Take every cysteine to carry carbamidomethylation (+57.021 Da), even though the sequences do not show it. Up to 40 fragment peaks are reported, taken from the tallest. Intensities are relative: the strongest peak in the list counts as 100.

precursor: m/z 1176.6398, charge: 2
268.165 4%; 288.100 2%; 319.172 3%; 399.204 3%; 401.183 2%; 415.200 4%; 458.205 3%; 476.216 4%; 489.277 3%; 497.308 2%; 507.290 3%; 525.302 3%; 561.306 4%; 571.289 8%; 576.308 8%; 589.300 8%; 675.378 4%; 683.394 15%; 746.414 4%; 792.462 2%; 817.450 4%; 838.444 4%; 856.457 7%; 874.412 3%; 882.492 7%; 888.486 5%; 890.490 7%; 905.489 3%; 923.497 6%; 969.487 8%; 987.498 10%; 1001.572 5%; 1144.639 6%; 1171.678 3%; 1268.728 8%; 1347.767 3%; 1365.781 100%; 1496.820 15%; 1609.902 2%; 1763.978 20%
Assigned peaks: 319.17 is y3; 489.28 is y5; 576.31 is y6; 675.38 is y7; 746.41 is y8; 817.45 is y9; 888.49 is y10; 1001.57 is y11; 1171.68 is y13; 1268.73 is y14; 1365.78 is y15; 683.39 is y15^2; 1496.82 is y16; 1609.90 is y17; 1763.98 is y19; 882.49 is y19^2; 589.30 is b6; 856.46 is b9; 987.50 is b10; 1347.77 is y15-18; 525.30 is b6-64; 571.29 is b6-18; 792.46 is b9-64; 838.44 is b9-18; 923.50 is b10-64; 969.49 is b10-18; 561.31 is a6; 1144.64 is precursor-64^2; 268.17 is int(PGL); 399.20 is int(PGLM); 415.20 is int(M[+15.9949]PGL)
Peptide matches:
- ALLGSM[+15.9949]PGLMPPGLLAAAVSGLGSR	99%
PTMs: oxidation on M6
Monoisotopic mass: 2351.2705 Da
Mass error: -2.3 ppm
Explained intensity: 91%
From protein: Interferon regulatory factor 2-binding protein 1 (IRF2BP1, Q8IU81)
Species: Homo sapiens

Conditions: Sample species: Homo sapiens. Digestion protease: trypsin. Dissociation method: HCD.